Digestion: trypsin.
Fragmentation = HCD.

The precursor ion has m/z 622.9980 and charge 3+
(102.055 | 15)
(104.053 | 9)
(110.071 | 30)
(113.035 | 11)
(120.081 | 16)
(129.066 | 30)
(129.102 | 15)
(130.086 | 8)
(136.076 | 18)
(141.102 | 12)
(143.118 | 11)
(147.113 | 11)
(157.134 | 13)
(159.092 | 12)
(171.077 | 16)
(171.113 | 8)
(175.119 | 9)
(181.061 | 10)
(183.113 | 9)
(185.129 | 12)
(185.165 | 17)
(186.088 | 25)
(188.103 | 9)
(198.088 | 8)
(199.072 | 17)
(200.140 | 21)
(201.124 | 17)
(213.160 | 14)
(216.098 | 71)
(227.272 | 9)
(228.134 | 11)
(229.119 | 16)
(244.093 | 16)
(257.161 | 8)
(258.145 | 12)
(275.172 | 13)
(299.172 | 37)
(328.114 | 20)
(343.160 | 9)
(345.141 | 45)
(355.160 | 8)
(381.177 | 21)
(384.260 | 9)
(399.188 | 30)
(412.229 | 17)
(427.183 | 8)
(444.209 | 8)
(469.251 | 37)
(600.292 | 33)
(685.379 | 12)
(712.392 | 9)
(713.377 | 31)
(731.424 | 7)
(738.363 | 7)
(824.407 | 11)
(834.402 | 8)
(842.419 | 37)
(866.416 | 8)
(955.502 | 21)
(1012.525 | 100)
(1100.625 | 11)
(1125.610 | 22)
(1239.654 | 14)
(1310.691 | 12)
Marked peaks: 147.113 y1 +K, 275.172 y2 +Q, 412.229 y3 +H, 469.251 y4 +G, 600.292 y5 +M, 713.377 y6 +L, 842.419 y7 +E, 955.502 y8 +L, 1012.525 y9 +G, 1125.610 y10 +I, 1239.654 y11 +N, 1310.691 y12 +A, 712.392 y13++ +L, 216.098 b2 +TN, 345.141 b3 +E, 444.209 b4 +V, 129.102 y1-H2O, 130.086 y1-NH3, 257.161 y2-H2O, 258.145 y2-NH3, 824.407 y7-H2O, 198.088 b2-H2O, 199.072 b2-NH3, 328.114 b3-NH3, 427.183 b4-NH3, 188.103 a2, 143.118 IG-CO internal, 157.134 LA-CO internal, 171.113 IG internal, 185.129 LA internal, 185.165 VL-CO internal, 186.088 AN internal, 200.140 NI-CO internal, 201.124 EV-CO internal, 213.160 VL internal, 228.134 NI internal, 229.119 EV internal, 244.093 NE internal, 299.172 LAN internal, 343.160 NEV internal, 102.055 E immonium, 104.053 M immonium, 110.071 H immonium
Putative IDs:
1. TNEVLANIGLELMGHQK (near certain)
Theoretical neutral mass: 1865.9669 Da
Precursor mass error: +2.8 ppm
Matched intensity: 76%
Cleavage: one end was not made by the enzyme
Residues whose order the peaks leave open: T1-N2